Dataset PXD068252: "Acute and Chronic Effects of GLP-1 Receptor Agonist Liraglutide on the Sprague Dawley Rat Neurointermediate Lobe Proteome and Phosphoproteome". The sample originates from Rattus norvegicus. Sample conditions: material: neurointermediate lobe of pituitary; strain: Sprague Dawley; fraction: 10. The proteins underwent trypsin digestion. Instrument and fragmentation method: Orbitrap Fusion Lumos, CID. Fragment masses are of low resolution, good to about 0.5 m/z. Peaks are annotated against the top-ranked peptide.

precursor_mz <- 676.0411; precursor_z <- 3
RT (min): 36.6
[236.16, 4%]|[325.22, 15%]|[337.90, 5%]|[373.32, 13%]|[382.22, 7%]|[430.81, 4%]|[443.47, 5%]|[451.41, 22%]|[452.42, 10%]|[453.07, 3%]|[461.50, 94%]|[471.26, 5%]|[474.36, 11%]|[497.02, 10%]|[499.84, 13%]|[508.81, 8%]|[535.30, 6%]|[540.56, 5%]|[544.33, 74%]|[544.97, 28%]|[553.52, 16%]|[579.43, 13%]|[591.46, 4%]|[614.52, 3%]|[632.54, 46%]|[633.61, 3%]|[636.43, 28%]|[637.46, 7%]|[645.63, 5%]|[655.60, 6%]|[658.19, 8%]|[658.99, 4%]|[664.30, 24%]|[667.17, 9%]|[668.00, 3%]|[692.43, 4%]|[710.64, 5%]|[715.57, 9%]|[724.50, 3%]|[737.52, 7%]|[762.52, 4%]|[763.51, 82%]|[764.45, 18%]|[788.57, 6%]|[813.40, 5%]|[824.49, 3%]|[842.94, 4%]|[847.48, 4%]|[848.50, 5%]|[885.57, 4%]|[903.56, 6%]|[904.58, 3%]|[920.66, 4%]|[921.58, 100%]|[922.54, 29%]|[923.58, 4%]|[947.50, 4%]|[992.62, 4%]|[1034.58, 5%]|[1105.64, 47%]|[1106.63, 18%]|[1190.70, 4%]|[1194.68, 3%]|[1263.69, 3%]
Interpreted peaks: {"y1 +K(tmtpro)": 451.41, "y2 +Q": 579.43, "y3 +G": 636.43, "y4 +T": 737.52, "y5 +S": 824.49, "y6 +P": 921.58, "y6++": 461.50, "y7 +A": 992.62, "y7++": 497.02, "y8++ +S": 540.56, "y10 +PS": 1263.69, "y10++": 632.54, "b3 +(tmtpro)-SAQ": 591.46, "b4 +T": 692.43, "b5 +A": 763.51, "b7 +PS": 947.50, "b7++": 474.36, "b8 +S": 1034.58, "b9 +A": 1105.64, "b9++": 553.52, "b11++ +PS": 645.63, "b13++ +TG": 724.50, "b14++ +Q": 788.57, "y6-H2O": 903.56, "b8-H2O++": 508.81, "b9-H2O++": 544.33, "b13-H2O++": 715.57, "y3 iso1": 637.46, "b5 iso1": 764.45, "y6 iso1": 922.54, "b9 iso1": 1106.63}
Peptide: (tmtpro)-SAQTAPSSAPSTGQK(tmtpro) (confident)
Chemical formula: C73[13C]14H146N20[15N]4O30; Intensity explained: 76%; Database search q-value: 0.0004; Source protein: Nucleoporin 214 (Nup214, D4ACK1); Position in protein: 647-661; Measured neutral mass: 2025.101 Da; Order taken from the database: S1-Q3, P6-S7